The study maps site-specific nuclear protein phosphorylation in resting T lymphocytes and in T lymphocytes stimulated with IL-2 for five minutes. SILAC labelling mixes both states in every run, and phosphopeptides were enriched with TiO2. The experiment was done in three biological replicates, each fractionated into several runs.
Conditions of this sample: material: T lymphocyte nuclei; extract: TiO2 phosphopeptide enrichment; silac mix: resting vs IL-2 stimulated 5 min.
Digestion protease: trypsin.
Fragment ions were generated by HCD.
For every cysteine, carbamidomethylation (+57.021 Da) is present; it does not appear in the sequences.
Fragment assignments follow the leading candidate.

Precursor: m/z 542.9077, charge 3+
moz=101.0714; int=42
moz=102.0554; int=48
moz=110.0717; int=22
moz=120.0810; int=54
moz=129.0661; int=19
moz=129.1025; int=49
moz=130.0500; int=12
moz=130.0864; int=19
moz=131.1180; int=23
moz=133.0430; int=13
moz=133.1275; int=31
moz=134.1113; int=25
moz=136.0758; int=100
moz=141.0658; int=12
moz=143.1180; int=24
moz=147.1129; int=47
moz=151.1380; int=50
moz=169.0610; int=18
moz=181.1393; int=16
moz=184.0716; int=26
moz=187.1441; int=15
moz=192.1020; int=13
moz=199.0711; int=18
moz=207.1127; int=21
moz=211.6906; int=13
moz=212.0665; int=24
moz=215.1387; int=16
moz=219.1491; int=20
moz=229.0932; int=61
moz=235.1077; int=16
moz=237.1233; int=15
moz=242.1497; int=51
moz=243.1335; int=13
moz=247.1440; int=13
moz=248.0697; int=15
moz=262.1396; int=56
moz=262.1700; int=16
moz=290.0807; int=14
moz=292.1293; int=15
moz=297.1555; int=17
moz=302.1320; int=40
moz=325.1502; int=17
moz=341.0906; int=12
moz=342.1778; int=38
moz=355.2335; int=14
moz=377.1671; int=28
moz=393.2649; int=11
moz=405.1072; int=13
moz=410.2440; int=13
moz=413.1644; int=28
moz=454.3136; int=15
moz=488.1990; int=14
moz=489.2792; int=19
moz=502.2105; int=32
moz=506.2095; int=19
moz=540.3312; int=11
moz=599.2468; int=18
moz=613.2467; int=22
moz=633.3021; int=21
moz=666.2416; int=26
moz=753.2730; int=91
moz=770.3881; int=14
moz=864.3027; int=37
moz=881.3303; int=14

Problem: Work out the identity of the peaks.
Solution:
  101.0714 immonium Q
  102.0554 immonium E
  129.1025 y1-H2O
  130.0864 y1-NH3
  133.0430 immonium C(cam)
  136.0758 immonium Y
  147.1129 y1
  212.0665 b2-NH3
  229.0932 b2
  262.1396 y2
  292.1293 int(AYG)
  325.1502 b3-NH3
  342.1778 b3
  377.1671 y3
  405.1072 int(CED)
  488.1990 y4-H2O
  506.2095 y4
  599.2468 y10-NH3++
  633.3021 b6
  666.2416 y5
  753.2730 y6
  864.3027 y7-NH3
  881.3303 y7

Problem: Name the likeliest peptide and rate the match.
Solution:
1. NNIAYGLQSCEDDK [very strong]

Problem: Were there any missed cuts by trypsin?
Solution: Missed cleavages: none.

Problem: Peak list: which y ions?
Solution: y1, y2, y3, y4, y5, y6 and y7.

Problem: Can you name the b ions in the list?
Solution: b2, b3 and b6.